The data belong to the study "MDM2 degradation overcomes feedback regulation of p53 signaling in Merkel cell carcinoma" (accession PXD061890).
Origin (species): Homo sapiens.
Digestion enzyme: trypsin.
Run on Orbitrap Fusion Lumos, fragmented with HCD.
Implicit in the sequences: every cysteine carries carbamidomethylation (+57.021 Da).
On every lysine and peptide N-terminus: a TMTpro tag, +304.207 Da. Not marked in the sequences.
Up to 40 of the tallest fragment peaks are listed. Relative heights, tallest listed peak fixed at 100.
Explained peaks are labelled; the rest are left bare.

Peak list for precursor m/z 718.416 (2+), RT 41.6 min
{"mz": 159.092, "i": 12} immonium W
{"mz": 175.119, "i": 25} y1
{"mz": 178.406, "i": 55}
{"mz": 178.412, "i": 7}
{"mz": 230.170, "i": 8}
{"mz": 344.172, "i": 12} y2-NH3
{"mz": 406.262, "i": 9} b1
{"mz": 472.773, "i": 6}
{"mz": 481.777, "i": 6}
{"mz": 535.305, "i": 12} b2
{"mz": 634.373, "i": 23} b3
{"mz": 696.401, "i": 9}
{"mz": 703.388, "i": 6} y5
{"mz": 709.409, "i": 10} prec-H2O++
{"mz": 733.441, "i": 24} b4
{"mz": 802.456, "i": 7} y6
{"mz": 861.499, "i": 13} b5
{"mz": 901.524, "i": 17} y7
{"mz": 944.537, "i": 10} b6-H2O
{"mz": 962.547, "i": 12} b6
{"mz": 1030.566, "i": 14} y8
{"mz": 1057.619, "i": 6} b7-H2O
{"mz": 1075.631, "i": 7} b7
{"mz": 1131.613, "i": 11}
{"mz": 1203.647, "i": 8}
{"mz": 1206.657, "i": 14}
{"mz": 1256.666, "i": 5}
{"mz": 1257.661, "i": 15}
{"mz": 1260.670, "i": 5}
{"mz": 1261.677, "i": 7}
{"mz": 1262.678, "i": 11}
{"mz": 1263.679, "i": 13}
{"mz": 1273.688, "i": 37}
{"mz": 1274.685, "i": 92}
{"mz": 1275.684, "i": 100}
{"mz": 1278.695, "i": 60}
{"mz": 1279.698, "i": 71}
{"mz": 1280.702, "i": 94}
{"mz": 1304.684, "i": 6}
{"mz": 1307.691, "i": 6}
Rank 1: TEVVQTLWR
Match confidence: confident
Molecular formula: C59[13C]7H107N15[15N]2O18; Calculated mass: 1434.8156 Da; From protein: Ribosome assembly protein METTL17, mitochondrial (METTL17, Q9H7H0); Position in protein: 278-286; Species: Homo sapiens; Neutral mass: 1434.817 Da